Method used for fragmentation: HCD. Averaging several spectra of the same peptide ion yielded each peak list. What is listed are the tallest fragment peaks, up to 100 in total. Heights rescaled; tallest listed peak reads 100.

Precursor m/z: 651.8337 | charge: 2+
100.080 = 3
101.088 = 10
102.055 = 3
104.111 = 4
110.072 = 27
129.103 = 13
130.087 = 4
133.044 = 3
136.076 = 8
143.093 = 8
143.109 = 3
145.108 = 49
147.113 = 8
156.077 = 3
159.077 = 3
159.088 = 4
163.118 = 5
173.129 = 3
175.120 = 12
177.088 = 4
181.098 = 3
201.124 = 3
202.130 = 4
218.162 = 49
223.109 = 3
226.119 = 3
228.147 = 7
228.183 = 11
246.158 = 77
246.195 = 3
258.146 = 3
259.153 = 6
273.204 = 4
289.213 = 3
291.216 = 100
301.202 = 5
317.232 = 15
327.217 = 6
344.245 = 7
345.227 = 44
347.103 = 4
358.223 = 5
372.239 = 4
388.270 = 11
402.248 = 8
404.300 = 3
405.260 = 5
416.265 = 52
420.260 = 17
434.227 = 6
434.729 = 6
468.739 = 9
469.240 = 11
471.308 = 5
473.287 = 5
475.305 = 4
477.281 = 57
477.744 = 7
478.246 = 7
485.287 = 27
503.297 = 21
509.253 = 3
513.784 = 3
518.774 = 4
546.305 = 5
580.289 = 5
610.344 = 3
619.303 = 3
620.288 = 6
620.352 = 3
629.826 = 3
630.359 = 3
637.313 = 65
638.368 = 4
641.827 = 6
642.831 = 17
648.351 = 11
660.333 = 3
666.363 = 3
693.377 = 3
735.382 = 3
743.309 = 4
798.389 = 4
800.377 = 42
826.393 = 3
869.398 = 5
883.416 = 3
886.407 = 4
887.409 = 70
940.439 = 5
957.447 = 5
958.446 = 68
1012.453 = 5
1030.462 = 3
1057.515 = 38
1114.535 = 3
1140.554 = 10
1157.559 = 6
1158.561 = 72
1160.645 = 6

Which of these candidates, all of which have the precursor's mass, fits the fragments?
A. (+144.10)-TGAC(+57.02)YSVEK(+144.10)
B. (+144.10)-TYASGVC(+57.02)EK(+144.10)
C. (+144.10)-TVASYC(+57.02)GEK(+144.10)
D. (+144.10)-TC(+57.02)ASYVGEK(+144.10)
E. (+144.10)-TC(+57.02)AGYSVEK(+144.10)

Selected: C, (+144.10)-TVASYC(+57.02)GEK(+144.10). Matches among the b and y ions: 6 for A, 7 for B, 16 for C, 8 for D and 6 for E.

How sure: almost certain
Labelled peaks:
  291.22 y(1)
  420.26 y(2)
  477.28 y(3)
  637.31 y(4)
  800.38 y(5)
  887.41 y(6)
  958.45 y(7)
  1057.52 y(8)
  246.16 b(1)
  345.23 b(2)
  416.27 b(3)
  503.30 b(4)
  666.36 b(5)
  826.39 b(6)
  883.42 b(7)
  1012.45 b(8)
  273.20 y(1)-H2O
  402.25 y(2)-H2O
  619.30 y(4)-H2O
  620.29 y(4)-NH3
  869.40 y(6)-H2O
  940.44 y(7)-H2O
  327.22 b(2)-H2O
  485.29 b(4)-H2O
  648.35 b(5)-H2O
  218.16 a(1)
  317.23 a(2)
  388.27 a(3)
  475.31 a(4)
  638.37 a(5)
  798.39 a(6)
  642.83 prec-H2O++
  159.08 internal AS
  258.15 internal VAS
  347.10 internal C(+57.02)GE
  102.06 immonium E
  133.04 immonium C(cam)
  136.08 immonium Y
  145.11 tag ion